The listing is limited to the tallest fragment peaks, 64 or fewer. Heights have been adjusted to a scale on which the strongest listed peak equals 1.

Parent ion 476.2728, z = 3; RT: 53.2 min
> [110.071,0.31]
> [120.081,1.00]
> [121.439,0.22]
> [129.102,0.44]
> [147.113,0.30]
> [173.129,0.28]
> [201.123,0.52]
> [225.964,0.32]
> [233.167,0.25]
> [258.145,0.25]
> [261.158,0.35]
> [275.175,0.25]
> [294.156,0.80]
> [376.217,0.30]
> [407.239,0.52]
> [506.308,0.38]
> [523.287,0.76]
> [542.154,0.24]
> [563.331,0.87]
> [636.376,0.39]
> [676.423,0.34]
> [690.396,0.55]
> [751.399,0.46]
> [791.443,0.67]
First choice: (+57.02)-VHLVGIDIFTQK
Assignment confidence: 55%
Also possible: VH(+57.02)LVGIDIFTQK, 20%; another sequence or form, 25%
The site of the modification is ambiguous.
Neutral mass: 1425.797 Da
Annotated peaks, taking the likeliest candidate: 110.071 immonium H; 120.081 immonium F; 129.102 a1; 147.113 y1; 233.167 IF-CO internal; 258.145 y2-NH3; 261.158 IF internal; 275.175 y2; 294.156 b2; 376.217 y3; 407.239 b3; 506.308 b4; 523.287 y4; 563.331 b5; 636.376 y5; 676.423 b6; 751.399 y6; 791.443 b7

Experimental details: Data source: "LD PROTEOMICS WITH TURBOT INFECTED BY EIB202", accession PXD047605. The biological material was derived from Scophthalmus maximus. The peptides come from proteins digested with trypsin. For these measurements the instrument was Q Exactive HF and fragmentation was done by HCD.